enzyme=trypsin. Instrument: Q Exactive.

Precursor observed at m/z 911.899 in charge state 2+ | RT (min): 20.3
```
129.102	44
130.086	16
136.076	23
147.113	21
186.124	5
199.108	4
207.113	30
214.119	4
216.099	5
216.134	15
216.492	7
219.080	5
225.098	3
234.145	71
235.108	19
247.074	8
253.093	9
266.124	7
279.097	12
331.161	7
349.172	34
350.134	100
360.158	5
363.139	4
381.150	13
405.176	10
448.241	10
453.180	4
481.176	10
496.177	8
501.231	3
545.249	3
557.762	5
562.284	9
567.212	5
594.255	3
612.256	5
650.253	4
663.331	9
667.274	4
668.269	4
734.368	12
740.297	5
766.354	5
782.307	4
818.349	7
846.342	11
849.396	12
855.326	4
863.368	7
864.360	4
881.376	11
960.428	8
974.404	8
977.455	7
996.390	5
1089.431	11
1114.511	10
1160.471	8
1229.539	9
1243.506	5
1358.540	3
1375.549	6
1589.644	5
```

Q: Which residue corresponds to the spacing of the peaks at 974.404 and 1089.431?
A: gap=115.027; residue=aspartate (D); residue mass=115.027

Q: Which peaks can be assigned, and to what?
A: 129.102 y1-H2O, 130.086 y1-NH3, 136.076 Imm-Y, 147.113 y1, 186.124 int. NV-CO, 207.113 a2, 214.119 int. NV, 216.099 int. TN, 216.134 y2-H2O, 219.080 int. DM-CO, 225.098 int. DH-CO, 234.145 y2, 235.108 b2, 247.074 int. DM, 253.093 int. DH, 266.124 int. HQ, 279.097 int. YD, 331.161 y3-H2O, 349.172 y3, 350.134 b3, 360.158 int. DMI, 381.150 int. DHQ, 448.241 y4, 453.180 a4, 481.176 b4, 496.177 int. DHQD, 557.762 y10 2+, 562.284 y5, 594.255 b5, 663.331 y6, 734.368 y7, 818.349 a7, 846.342 b7, 849.396 y8, 960.428 y9-NH3, 974.404 b8, 977.455 y9, 1089.431 b9, 1114.511 y10, 1160.471 b10, 1229.539 y11, 1243.506 b11-H2O, 1358.540 b12-NH3, 1375.549 b12, 1589.644 b14

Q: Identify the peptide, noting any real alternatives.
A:
1. AYDMIDHQDATNVDSK: 99%

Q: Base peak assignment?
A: At m/z 350.134: b3, corresponding to the first 3 residues (AYD), charge 1+.

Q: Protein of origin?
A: Peroxiredoxin-6 (AA0117_g2422, A0A177E5N4, Alternaria alternata), residues 112 to 127; number of other genes with the same peptide: 1.

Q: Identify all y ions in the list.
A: y1, y2, y3, y4, y5, y6, y7, y8, y9, y10 and y11.